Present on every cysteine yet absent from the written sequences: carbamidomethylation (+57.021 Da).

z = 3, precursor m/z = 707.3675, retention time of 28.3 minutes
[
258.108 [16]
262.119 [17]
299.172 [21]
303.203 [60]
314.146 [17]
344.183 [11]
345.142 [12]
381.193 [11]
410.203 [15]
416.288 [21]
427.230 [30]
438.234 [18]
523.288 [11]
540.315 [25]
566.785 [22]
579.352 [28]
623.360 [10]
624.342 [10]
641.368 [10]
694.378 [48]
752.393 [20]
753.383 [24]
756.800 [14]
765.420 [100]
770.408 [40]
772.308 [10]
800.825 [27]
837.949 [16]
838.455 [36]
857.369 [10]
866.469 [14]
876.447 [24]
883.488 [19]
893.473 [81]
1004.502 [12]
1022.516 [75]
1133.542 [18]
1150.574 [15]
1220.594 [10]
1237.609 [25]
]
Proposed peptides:
  LNAQLTELSQEQADYIGVK - very strong
Modifications: none
Calculated monoisotopic mass: 2119.0797 Da
Mass error: +0.5 ppm
Backbone bonds with an ion: 14 of 18
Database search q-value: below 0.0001
Protein match: Adenosylhomocysteinase (ahcY, Q1CY84)
Protein positions: 446-464
Peak annotations: 258.108 internal QE; 299.172 b(3); 303.203 y(3); 314.146 internal NAQ; 344.183 internal LTE; 345.142 internal SQE; 410.203 b(4)-NH3; 416.288 y(4); 427.230 b(4); 438.234 y(8)-H2O++; 523.288 b(5)-NH3; 540.315 b(5); 566.785 y(10)-H2O++; 579.352 y(5); 624.342 b(6)-NH3; 641.368 b(6); 694.378 y(6); 752.393 b(7)-H2O; 753.383 b(7)-NH3; 765.420 y(7); 770.408 b(7); 866.469 b(8)-NH3; 876.447 y(8)-NH3; 883.488 b(8); 893.473 y(8); 1004.502 y(9)-H2O; 1022.516 y(9); 1133.542 y(10)-NH3; 1150.574 y(10); 1237.609 y(11)

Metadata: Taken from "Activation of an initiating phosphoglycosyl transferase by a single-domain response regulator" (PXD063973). The specimen is from Myxococcus xanthus DK 1622. The sample: strain: DK1622 background; material: cells. For digestion, trypsin was used. The measurements used Orbitrap Exploris 480 as the mass spectrometer and HCD for fragmentation.